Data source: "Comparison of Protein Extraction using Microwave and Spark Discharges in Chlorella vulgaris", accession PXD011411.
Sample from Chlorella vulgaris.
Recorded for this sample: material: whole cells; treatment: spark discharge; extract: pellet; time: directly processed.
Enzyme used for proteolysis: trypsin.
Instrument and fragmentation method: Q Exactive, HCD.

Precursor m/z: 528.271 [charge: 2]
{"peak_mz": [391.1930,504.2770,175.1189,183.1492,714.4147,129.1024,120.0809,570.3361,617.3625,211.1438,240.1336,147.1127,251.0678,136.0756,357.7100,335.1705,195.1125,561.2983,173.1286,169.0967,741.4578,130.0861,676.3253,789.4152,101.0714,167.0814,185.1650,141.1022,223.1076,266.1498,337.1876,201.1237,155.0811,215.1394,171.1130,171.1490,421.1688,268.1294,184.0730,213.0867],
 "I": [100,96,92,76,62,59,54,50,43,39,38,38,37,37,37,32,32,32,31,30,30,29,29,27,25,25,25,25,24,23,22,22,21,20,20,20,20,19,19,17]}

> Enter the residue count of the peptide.
It contains 9 residues.

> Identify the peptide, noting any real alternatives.
- (pyro)-QETPLITDR, confident, 99%

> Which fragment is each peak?
immonium Q: 101.0714
y1: 175.1189
a2: 213.0867
y6++: 357.7100
y3: 391.1930
b4-H2O: 421.1688
y4: 504.2770
y5: 617.3625
y6: 714.4147

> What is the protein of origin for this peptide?
Cytochrome b559 subunit alpha (psbE, P56309), residues 61 to 69 (other genes whose proteins hold it: 1).

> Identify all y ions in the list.
y1, y3, y4, y5 and y6.

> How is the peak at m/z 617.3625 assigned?
At m/z 617.3625: y5, corresponding to the last 5 residues (LITDR), charge 1+.

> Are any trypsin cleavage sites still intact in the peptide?
None.